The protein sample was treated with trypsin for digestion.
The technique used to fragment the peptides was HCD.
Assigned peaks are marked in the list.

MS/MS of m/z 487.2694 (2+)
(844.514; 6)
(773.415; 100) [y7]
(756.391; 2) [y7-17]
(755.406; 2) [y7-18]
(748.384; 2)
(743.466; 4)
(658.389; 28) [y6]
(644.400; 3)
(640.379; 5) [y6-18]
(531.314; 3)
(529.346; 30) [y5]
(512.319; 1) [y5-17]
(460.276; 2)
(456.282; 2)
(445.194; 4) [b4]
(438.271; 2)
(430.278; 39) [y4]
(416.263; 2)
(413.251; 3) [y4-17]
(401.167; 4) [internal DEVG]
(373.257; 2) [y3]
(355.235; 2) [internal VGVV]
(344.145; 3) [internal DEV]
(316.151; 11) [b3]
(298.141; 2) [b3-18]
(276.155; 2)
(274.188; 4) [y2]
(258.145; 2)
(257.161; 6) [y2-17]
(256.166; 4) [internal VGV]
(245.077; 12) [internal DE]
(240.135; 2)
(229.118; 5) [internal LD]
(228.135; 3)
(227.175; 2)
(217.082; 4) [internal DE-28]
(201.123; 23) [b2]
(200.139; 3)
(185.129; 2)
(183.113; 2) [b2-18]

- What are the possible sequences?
  SLDEVGVVR
Assignment confidence: near certain, 99%

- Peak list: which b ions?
  b2, b3 and b4.

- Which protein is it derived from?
  Uncharacterized protein (CT1920, Q8KB69), residues 127 to 135.

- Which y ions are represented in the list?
  y2, y3, y4, y5, y6 and y7.